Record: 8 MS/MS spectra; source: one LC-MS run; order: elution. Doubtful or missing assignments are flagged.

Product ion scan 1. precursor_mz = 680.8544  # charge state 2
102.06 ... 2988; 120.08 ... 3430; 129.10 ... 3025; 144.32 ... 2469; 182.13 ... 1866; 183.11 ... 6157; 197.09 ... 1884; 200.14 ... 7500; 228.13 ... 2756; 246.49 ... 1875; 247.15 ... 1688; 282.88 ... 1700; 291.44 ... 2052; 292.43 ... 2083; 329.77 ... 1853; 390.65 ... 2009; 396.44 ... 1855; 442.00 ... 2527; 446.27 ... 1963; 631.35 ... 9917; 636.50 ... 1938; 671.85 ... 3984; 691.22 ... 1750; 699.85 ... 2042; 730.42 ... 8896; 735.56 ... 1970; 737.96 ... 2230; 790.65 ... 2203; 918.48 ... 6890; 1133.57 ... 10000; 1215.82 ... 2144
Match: QVSQGMVGQLASR
P(correct): 0.90
Modified residues: none | Theoretical neutral mass: 1359.6929 Da | Precursor mass error: +1.0 ppm | Bonds covered: 5 of 12 | Observed mass: 1359.694 Da
Fragment ions:
  200.14 a2
  228.13 b2
  446.27 y4
  631.35 y6
  671.85 precursor-H2O 2+
  730.42 y7
  918.48 y9
  1133.57 y11

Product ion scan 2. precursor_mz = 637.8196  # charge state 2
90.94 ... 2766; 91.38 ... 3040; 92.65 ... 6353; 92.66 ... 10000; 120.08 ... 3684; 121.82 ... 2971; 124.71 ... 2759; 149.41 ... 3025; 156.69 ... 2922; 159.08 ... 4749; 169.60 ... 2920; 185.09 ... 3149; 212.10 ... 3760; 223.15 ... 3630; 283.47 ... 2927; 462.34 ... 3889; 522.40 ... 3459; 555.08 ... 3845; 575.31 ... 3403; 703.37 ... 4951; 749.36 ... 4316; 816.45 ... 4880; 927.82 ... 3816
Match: TGANDLQTLADR
P(correct): 0.90
Modified residues: none | Theoretical neutral mass: 1273.6262 Da | Precursor mass error: -1.3 ppm | Bonds covered: 4 of 11 | Observed mass: 1273.625 Da
Fragment ions:
  159.08 b2
  212.10 b3-H2O
  575.31 y5
  703.37 y6
  816.45 y7

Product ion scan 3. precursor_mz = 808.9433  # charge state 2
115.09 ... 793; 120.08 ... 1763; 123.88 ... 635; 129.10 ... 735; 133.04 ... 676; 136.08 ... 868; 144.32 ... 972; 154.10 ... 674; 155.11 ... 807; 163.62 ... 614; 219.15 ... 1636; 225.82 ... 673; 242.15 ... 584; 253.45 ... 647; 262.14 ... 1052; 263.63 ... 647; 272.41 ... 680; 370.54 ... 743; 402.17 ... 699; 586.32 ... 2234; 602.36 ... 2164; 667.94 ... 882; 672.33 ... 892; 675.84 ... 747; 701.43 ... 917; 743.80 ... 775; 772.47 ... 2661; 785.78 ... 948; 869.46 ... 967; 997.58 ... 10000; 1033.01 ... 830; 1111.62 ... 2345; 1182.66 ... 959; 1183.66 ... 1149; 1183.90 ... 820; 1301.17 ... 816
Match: VFSTANPQAVSVLQR
P(correct): 0.90
Modified residues: none | Theoretical neutral mass: 1615.8682 Da | Precursor mass error: +2.4 ppm | Bonds covered: 6 of 14 | Observed mass: 1615.872 Da
Fragment ions:
  120.08 immonium F
  219.15 a2
  242.15 int LQ
  602.36 y5
  701.43 y6
  772.47 y7
  997.58 y9
  1111.62 y10
  1182.66 y11
  1183.66 y11 isotope

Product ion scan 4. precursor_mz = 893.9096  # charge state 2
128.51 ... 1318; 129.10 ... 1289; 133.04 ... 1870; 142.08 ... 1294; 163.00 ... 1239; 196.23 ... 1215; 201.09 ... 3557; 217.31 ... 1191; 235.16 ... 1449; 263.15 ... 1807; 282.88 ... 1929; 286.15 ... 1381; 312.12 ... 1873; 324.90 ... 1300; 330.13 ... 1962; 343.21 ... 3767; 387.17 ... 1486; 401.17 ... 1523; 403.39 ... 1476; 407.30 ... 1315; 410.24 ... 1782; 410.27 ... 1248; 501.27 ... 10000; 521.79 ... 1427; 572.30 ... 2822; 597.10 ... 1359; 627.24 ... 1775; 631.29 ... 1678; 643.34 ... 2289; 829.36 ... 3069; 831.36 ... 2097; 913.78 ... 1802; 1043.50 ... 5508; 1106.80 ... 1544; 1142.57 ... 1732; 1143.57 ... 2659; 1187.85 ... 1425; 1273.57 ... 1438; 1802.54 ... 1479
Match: EEAEWVGDEVAAPAADK
P(correct): 0.90
Modified residues: none | Theoretical neutral mass: 1785.8057 Da | Precursor mass error: -0.6 ppm | Bonds covered: 6 of 16 | Observed mass: 1785.805 Da
Fragment ions:
  129.10 y1-H2O
  312.12 b3-H2O
  330.13 b3
  387.17 int AEW
  401.17 int VGDE
  501.27 y5
  572.30 y6
  627.24 b5-H2O
  643.34 y7
  1043.50 y11
  1142.57 y12

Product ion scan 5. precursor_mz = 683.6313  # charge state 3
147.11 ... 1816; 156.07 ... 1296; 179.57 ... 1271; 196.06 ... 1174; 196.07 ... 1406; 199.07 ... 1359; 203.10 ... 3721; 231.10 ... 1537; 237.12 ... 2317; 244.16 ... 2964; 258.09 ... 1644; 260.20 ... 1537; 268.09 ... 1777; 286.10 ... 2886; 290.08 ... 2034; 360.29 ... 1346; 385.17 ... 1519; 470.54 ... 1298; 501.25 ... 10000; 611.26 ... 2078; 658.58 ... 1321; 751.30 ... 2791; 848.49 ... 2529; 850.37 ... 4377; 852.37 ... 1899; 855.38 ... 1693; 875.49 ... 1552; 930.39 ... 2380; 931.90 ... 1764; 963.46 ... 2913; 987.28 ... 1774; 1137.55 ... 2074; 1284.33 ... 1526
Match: FPHDNPFTYDGAADPC[Carbamidomethyl]PK
P(correct): 0.90
Modified residues: carbamidomethylation on C16 | Theoretical neutral mass: 2047.8734 Da | Precursor mass error: -0.7 ppm | Bonds covered: 6 of 17 | Observed mass: 2047.872 Da
Fragment ions:
  147.11 y1
  244.16 y2
  501.25 y4
  611.26 b5
  855.38 b7
  930.39 y9

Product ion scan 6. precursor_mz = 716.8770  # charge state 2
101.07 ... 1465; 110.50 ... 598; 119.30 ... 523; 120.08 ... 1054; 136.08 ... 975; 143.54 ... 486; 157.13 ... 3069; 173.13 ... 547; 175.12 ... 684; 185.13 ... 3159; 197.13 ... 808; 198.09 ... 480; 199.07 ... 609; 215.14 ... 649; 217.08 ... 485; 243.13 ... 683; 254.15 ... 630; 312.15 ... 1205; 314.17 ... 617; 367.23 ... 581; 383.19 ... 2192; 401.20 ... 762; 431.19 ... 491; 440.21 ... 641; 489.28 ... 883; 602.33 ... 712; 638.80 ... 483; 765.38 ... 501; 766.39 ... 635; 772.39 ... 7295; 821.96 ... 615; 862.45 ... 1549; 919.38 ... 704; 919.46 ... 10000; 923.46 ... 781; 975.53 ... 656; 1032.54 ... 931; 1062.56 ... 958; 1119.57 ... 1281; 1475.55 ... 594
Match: ALESIFGPESVQR
P(correct): 0.99
Modified residues: none | Theoretical neutral mass: 1431.7358 Da | Precursor mass error: +2.5 ppm | Bonds covered: 7 of 12 | Observed mass: 1431.739 Da
Fragment ions:
  101.07 immonium Q
  120.08 immonium F
  157.13 a2
  175.12 y1
  185.13 b2
  199.07 int ES-H2O
  215.14 int LE-CO
  217.08 int ES
  243.13 int LE
  314.17 b3
  383.19 b4-H2O
  401.20 b4
  431.19 int FGPE
  489.28 y4
  772.39 y7
  919.46 y8
  1032.54 y9
  1119.57 y10

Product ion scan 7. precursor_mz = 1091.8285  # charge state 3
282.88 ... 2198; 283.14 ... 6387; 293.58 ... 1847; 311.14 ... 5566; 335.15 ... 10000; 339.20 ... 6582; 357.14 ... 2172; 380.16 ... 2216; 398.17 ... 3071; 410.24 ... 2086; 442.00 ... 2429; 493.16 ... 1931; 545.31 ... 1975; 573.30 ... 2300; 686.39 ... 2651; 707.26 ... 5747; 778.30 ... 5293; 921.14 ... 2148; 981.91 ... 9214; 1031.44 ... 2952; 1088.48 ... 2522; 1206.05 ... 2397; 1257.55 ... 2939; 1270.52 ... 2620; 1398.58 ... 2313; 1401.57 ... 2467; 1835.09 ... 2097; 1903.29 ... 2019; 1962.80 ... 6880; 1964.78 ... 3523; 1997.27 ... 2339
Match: YFSEPLQAYIVPSGDAHQSEYIAPC[Carbamidomethyl]DC[Carbamidomethyl]R
P(correct): 0.90
Modified residues: carbamidomethylation on C25 and carbamidomethylation on C27 | Theoretical neutral mass: 3272.4543 Da | Precursor mass error: +2.9 ppm | Bonds covered: 9 of 27 | Observed mass: 3272.464 Da
Fragment ions:
  283.14 a2
  311.14 b2
  335.15 y2
  339.20 int PLQ
  357.14 int PSGD
  380.16 b3-H2O
  398.17 b3
  410.24 int PLQA
  573.30 int PLQAY
  686.39 int PLQAYI
  707.26 y5
  778.30 y6
  981.91 y17 2+
  1031.44 y18 2+
  1270.52 y10
  1398.58 y11
  1962.80 y17

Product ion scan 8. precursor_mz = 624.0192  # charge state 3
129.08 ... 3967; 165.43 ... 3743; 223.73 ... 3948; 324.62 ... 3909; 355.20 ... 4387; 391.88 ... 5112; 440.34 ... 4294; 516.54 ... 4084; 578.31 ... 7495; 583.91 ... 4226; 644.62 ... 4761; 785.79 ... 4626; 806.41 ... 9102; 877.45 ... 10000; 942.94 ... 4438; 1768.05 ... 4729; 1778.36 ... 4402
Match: LLQPISEVIAEVQQFR
P(correct): 0.60
Observed mass: 1869.036 Da
Fragment ions:
  578.31 y4
  806.41 y6
  877.45 y7

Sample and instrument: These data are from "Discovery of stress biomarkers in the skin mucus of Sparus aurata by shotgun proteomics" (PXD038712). Source organism: Sparus aurata. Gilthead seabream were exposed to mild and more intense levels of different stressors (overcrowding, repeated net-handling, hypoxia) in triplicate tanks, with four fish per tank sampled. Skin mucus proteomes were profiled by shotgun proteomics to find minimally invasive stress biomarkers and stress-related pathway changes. Sample details: material: skin mucus; treatment: hypoxia. Proteins were proteolysed with trypsin. Recorded on Q Exactive.